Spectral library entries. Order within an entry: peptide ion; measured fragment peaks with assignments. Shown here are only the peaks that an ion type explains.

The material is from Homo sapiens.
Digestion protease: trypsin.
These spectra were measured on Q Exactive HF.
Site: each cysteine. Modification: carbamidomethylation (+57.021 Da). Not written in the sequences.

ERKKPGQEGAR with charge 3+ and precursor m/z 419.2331
[
175.118/57 = y1
286.152/19 = b2
303.177/100 = y3
320.200/18 = b5^2
357.679/64 = y7^2
413.234/24 = precursor-H2O^3
413.562/34 = precursor-NH3^3
432.220/73 = y4
542.340/32 = b4
560.278/21 = y5
617.299/73 = y6
714.350/19 = y7
]
Chance of being right: 99%

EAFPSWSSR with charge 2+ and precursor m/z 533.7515
[
120.081/91 = immonium F
157.096/5 = int. PS-CO
159.092/9 = immonium W
173.092/16 = a2
175.119/8 = y1
183.076/8 = b2-H2O
185.091/6 = int. PS
201.087/25 = b2
262.152/5 = y2
349.182/6 = y3
360.178/29 = y6^2
433.705/5 = y7^2
622.293/41 = y5
701.335/6 = y6-H2O
702.314/4 = y6-NH3
719.347/100 = y6
866.423/4 = y7
]
Chance of being right: 99%

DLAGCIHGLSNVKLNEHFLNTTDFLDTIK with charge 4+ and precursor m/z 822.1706
[
110.072/18 = immonium H
120.081/18 = immonium F
129.102/12 = y1-H2O
130.087/7 = y1-NH3
133.043/2 = immonium C(cam)
147.113/10 = y1
195.088/2 = int. HG
201.123/100 = a2
217.083/1 = int. TD
218.060/2 = int. GC
229.118/33 = b2
251.149/2 = int. IH
260.197/2 = y2
289.096/7 = int. AGC
300.156/5 = b3
357.176/2 = b4
361.244/9 = y3
476.272/3 = y4
589.354/2 = y5
620.309/6 = b17^3
736.420/8 = y6
767.362/1 = b7
782.907/1 = y13^2
851.441/7 = y7
861.434/2 = b16^2
886.134/2 = y23^3
921.440/2 = b17-NH3^2
929.968/5 = b17^2
952.492/8 = y8
960.985/3 = y16^2
996.167/2 = y26^3
1009.485/3 = b27^3
1053.536/5 = y9
1167.598/11 = y10
1280.665/9 = y11
1427.729/2 = y12
]
Chance of being right: 99%